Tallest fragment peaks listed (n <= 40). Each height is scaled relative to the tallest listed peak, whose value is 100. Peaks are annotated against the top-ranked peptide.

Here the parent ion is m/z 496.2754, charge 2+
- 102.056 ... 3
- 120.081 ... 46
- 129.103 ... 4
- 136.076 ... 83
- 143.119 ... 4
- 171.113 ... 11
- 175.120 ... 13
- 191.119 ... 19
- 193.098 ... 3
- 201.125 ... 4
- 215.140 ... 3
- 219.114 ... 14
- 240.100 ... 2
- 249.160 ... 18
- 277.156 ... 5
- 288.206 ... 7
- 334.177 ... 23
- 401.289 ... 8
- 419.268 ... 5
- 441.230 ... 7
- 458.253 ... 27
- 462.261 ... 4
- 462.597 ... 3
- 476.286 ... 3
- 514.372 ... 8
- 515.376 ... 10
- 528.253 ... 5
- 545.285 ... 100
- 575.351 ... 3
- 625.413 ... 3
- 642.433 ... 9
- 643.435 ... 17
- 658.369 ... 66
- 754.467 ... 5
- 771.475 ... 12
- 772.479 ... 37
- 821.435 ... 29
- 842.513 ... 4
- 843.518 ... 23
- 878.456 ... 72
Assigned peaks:
* 545.29 = y4
* 136.08 = Y immonium
* 878.46 = y7
* 658.37 = y5
* 821.44 = y6
* 458.25 = y3
* 334.18 = b3
* 249.16 = internal YI-CO
* 175.12 = y1
* 171.11 = b2
* 441.23 = y3-NH3
* 277.16 = internal YI
* 528.25 = y4-NH3
* 143.12 = a2
* 201.13 = internal IS
Peptide: LGYISPWR 0.99
PTMs: none; Error: +7.6 ppm; Intensity explained: 65%; Bond coverage: 6 of 7; Source protein: Phosphonates import ATP-binding protein PhnC (phnC, Q72AQ6); Position in protein: 121-128; Observed mass: 990.536 Da; Order not shown by the fragments: P6-W7
Probable second peptide in the scan: FAEQLLLR (2+, m/z 495.30): b2 219.11, y2 288.21, y3 401.29, y4 514.37, y5 642.43, y6 771.48, y7 842.51

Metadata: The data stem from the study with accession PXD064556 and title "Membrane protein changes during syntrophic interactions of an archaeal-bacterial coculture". Species in the dataset: Nitratidesulfovibrio vulgaris str. Hildenborough and Methanococcus maripaludis S2. Sample conditions: material: whole cells; medium: CCMA medium, anaerobic, 37 °C; time: stationary phase. The digest was prepared with trypsin. Fragmentation was carried out by HCD, with Orbitrap Exploris 480 as the instrument.